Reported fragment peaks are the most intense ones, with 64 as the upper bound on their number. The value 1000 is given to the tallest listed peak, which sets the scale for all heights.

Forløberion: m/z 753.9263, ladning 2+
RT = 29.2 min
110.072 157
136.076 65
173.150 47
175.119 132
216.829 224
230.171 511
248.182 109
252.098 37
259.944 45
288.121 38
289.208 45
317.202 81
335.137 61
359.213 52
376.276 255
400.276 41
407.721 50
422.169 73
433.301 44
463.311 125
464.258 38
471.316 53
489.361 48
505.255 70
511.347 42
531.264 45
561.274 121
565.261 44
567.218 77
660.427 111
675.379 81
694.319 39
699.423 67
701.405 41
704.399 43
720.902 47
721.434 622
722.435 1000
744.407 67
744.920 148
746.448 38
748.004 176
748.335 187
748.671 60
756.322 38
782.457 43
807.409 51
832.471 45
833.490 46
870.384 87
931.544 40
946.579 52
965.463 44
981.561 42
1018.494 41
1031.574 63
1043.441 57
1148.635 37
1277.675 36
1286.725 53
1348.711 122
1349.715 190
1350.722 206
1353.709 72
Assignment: (tmt)-ESDLSGAQ(deam)IK(tmt)
Certainty: likely, 75%
Annotation:
110.072 157 n/a
136.076 65 n/a
173.150 47 n/a
175.119 132 n/a
216.829 224 n/a
230.171 511 intact tag
248.182 109 n/a
252.098 37 n/a
259.944 45 n/a
288.121 38 n/a
289.208 45 n/a
317.202 81 n/a
335.137 61 n/a
359.213 52 b1
376.276 255 y1
400.276 41 n/a
407.721 50 n/a
422.169 73 n/a
433.301 44 n/a
463.311 125 n/a
464.258 38 n/a
471.316 53 n/a
489.361 48 y2
505.255 70 n/a
511.347 42 n/a
531.264 45 n/a
561.274 121 b3
565.261 44 n/a
567.218 77 n/a
660.427 111 n/a
675.379 81 n/a
694.319 39 n/a
699.423 67 n/a
701.405 41 n/a
704.399 43 n/a
720.902 47 n/a
721.434 622 n/a
722.435 1000 n/a
744.407 67 n/a
744.920 148 precursor-H2O(2+)
746.448 38 n/a
748.004 176 n/a
748.335 187 n/a
748.671 60 n/a
756.322 38 n/a
782.457 43 n/a
807.409 51 n/a
832.471 45 n/a
833.490 46 y6
870.384 87 n/a
931.544 40 n/a
946.579 52 y7
965.463 44 n/a
981.561 42 n/a
1018.494 41 b8
1031.574 63 n/a
1043.441 57 n/a
1148.635 37 y9
1277.675 36 n/a
1286.725 53 n/a
1348.711 122 n/a
1349.715 190 n/a
1350.722 206 n/a
1353.709 72 n/a

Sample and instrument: Species: Rattus norvegicus. The sample: material: adenohypophysis; multiplexed conditions: negative control and GnRH (gonadorelin) treated. The digesting enzyme was trypsin. Fragmentation: HCD; instrument: Q Exactive HF.